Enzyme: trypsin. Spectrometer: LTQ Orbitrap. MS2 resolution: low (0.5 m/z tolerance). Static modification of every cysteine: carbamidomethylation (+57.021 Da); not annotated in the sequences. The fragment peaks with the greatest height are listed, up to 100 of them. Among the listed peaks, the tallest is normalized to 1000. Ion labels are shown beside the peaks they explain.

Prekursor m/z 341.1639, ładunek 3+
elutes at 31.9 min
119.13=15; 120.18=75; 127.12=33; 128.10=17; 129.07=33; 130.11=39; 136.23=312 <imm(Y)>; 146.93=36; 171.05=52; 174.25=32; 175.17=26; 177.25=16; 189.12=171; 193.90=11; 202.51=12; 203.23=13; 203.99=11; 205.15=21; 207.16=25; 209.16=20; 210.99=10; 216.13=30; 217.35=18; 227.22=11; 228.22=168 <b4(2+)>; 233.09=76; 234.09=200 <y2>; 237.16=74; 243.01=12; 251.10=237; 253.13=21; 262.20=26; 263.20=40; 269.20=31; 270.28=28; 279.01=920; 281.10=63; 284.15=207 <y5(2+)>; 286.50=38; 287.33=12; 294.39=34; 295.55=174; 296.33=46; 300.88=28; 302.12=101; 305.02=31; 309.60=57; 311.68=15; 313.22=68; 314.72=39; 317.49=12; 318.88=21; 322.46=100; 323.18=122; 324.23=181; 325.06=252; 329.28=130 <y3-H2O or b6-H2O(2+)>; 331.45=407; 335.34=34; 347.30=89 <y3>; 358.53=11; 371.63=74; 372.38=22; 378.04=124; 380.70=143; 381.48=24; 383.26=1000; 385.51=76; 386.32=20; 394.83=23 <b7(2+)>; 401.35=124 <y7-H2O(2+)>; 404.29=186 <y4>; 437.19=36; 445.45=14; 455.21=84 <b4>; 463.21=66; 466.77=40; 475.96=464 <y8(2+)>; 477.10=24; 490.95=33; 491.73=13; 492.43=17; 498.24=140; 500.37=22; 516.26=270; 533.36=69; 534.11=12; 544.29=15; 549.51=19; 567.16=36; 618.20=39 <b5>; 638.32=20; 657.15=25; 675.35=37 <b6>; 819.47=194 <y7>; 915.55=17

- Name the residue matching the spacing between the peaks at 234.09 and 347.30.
  The match is leucine or isoleucine (L/I): gap 113.21, residue mass 113.08.

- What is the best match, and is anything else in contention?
  1. AMHDYGLSK: secure, 99%

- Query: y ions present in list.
  y2, y3, y4, y5, y7 and y8.